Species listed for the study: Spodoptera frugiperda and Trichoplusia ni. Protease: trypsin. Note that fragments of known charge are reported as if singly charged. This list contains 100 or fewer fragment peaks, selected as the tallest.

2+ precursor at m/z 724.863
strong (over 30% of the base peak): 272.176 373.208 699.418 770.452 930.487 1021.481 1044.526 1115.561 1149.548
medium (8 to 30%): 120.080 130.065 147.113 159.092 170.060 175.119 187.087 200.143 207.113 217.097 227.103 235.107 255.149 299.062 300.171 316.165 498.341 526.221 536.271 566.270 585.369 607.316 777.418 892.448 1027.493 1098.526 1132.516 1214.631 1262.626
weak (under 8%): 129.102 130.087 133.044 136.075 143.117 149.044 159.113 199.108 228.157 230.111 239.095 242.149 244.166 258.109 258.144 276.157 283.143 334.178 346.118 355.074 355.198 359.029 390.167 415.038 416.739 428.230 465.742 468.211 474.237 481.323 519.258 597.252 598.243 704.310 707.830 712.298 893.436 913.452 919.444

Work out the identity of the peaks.
175.119 is y1; 498.341 is y4; 585.369 is y5; 699.418 is y6; 770.452 is y7; 930.487 is y8; 465.742 is y8^2; 1044.526 is y9; 1115.561 is y10; 1214.631 is y11; 235.107 is b2; 334.178 is b3; 519.258 is b5; 913.452 is y8-17; 1027.493 is y9-17; 1098.526 is y10-17; 217.097 is b2-18; 316.165 is b3-18; 207.113 is a2; 258.144 is internal SVA; 346.118 is internal ANC[Carbamidomethyl]; 120.080 is imm. F; 133.044 is imm. C(cam)

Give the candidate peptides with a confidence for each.
FSVANC[Carbamidomethyl]ANSPLIR
Estimated confidence: 90%

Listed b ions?
b2, b3 and b5.

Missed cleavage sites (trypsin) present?
Count: 0.

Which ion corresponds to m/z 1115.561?
m/z 1115.561 represents y10, namely the last 10 residues (ANCANSPLIR), charge 1+.

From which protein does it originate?
Proteasome-associated protein ECM29 homolog (LOC113495072, A0A7E5VME0, Trichoplusia ni), residues 251 to 263.